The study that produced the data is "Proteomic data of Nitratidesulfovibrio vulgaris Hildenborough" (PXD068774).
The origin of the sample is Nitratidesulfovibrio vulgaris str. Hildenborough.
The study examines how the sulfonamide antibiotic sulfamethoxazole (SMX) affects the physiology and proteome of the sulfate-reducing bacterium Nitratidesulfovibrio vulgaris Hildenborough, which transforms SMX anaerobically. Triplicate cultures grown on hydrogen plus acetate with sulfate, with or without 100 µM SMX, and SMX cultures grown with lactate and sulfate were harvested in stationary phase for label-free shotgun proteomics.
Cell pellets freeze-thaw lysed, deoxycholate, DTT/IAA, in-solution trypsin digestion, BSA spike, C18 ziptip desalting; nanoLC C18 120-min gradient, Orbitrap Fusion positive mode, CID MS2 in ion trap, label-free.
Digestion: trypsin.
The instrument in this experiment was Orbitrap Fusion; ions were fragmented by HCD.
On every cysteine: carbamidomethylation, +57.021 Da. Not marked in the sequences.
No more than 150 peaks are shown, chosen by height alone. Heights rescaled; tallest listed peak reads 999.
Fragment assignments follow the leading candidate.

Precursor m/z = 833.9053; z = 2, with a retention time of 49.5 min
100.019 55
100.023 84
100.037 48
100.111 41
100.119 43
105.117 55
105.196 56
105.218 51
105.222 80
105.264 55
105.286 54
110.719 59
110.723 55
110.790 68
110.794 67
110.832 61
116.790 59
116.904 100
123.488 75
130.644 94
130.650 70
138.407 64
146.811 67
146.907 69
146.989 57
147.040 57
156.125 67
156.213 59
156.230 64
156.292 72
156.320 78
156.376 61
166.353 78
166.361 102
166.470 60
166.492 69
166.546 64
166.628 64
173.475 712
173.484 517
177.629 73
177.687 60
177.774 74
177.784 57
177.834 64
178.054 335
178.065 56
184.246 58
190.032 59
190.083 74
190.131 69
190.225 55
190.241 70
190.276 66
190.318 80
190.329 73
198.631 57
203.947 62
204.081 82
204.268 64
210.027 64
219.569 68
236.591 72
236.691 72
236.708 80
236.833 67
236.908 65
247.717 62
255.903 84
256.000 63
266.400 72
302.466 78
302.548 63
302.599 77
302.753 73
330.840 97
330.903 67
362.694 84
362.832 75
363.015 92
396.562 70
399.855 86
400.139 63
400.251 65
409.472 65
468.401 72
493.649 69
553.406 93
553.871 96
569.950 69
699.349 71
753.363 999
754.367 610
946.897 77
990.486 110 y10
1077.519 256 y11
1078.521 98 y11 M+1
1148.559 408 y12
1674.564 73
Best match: YAGQVASGELDASVSGR (60%)
Observed mass: 1665.796 Da